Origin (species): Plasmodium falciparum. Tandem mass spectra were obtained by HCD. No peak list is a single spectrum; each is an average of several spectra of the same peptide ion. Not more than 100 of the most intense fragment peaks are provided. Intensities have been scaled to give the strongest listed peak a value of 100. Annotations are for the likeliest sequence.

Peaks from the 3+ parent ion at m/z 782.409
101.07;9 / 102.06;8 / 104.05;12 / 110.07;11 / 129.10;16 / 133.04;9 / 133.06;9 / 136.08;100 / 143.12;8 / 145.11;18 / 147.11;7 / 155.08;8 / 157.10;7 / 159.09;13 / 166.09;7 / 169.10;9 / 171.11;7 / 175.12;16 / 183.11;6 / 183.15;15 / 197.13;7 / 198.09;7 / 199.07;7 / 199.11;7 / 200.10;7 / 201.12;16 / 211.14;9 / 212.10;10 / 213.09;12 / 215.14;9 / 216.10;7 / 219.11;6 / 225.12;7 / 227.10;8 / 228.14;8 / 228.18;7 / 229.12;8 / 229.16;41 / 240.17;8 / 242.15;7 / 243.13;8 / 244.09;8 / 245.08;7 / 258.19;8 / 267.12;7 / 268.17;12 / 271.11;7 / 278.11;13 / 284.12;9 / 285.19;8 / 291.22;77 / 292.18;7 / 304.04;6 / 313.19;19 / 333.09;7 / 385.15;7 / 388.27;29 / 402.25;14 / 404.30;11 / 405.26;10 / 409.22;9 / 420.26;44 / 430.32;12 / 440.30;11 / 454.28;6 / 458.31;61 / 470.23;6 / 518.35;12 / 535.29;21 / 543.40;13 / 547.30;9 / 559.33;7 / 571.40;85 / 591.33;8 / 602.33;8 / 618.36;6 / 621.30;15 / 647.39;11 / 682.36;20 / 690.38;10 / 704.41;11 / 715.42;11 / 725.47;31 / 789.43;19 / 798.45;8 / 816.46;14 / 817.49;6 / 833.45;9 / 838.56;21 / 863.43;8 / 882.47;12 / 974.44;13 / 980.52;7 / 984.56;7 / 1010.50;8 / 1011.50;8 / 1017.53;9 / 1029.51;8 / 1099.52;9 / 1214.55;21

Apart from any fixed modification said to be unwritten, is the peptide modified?
Yes. Modification list: an iTRAQ 4-plex tag on the N-terminus, carbamidomethylation on C12 and an iTRAQ 4-plex tag on K18.

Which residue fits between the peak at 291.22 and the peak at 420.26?
The interval measures 129.04 and matches glutamate (E), residue mass 129.04.

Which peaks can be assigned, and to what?
y1 +K[+144.1021] (291.22); y2 +E (420.26); y3 +D (535.29); y4 +F (682.36); y6 +VT (882.47); y8 +GC[+57.0215] (1099.52); b1 +[+144.1021]-I (258.19); b3 +SL (458.31); b4 +L (571.40); b6 +PG (725.47); b7 +I (838.56); y2-H2O (402.25); b3-H2O (440.30); a3 (430.32); a4 (543.40); int. LPG (268.17); imm(E) (102.06); imm(M) (104.05); imm(C(cam)) (133.04); imm(Y) (136.08); tag ion (145.11)

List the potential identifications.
{"[+144.1021]-ISLLPGIYMNGC[+57.0215]VTFDEK[+144.1021]": "very strong, 99%"}